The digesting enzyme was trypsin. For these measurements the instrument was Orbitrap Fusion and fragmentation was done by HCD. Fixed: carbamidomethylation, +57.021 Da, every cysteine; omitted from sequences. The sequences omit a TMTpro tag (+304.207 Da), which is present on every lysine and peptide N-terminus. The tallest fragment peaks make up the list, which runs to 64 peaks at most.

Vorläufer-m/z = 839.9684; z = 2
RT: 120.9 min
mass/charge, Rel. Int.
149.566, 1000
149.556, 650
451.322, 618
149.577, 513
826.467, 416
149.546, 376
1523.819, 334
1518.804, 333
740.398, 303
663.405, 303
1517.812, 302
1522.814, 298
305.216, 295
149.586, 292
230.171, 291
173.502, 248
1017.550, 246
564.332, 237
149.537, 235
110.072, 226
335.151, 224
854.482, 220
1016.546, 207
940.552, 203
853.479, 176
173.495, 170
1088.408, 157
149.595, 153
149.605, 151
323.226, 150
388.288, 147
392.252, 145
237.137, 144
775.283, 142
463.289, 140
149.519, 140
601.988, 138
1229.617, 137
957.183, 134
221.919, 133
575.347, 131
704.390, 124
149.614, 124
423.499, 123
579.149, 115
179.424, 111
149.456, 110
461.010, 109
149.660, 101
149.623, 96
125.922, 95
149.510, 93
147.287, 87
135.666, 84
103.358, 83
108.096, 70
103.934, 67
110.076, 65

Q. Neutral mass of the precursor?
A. 1677.922 Da, i.e. (m/z − 1.00728) × 2.

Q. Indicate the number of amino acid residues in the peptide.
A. A total of 9 residues.

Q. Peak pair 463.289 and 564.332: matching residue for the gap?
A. Taking the difference yields 101.043, in agreement with threonine (T), residue mass 101.048.

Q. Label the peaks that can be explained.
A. y1 = 451.322, y3 = 740.398, y4 = 853.479, y5 = 1016.546, b2 = 463.289, b3 = 564.332, b4 = 663.405, b5 = 826.467, cleaved tag = 305.216, y5 iso1 = 1017.550

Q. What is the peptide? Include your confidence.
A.
1. GTTVYLCEK (0.99)

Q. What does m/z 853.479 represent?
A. Ion: y4. m/z: 853.479. Corresponds to the last 4 residues (LCEK), charge 1+.

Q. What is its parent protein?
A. Exosome complex exonuclease RRP44 (Dis3, Q9CSH3), residues 527 to 535.

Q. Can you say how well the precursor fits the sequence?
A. Taking 839.9701 as the calculated m/z, the error equals -2.0 ppm.

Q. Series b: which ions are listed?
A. b2, b3, b4 and b5.